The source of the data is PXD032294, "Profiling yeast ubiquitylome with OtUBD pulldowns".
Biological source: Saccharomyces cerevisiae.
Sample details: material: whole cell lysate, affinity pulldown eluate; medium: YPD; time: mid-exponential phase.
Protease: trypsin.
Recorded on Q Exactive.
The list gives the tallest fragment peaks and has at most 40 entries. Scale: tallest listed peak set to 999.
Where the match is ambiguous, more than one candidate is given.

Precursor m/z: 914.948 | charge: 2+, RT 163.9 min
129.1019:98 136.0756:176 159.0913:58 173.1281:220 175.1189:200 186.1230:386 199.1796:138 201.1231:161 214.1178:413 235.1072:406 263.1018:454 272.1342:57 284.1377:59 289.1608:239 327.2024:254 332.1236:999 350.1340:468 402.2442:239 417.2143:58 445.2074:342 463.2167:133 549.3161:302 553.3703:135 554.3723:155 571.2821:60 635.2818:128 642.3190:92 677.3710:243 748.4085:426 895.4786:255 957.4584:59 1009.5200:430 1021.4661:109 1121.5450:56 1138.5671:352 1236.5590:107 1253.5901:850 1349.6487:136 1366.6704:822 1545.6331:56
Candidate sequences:
#1 DFSILDENFAQFLNR (confident)
PTMs: none
Chemical formula: C83H121N21O26
Monoisotopic mass: 1827.8792 Da
Bonds covered: 13 of 14
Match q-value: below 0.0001
Organism: Saccharomyces cerevisiae
Residues the ladder does not order: D1-F2
Annotation: 332.12 [b3-H2O], 1253.59 [y10], 1366.67 [y11], 350.13 [b3], 263.10 [b2], 1009.52 [y8], 748.41 [y6], 235.11 [a2], 1138.57 [y9], 445.21 [b4-H2O], 549.32 [y4], 895.48 [y7], 677.37 [y5], 402.24 [y3], 289.16 [y2], 173.13 [SI-CO internal], 175.12 [y1], 201.12 [SI internal], 1349.65 [y11-NH3], 463.22 [b4], 1236.56 [y10-NH3], 272.13 [y2-NH3], 1121.55 [y9-NH3]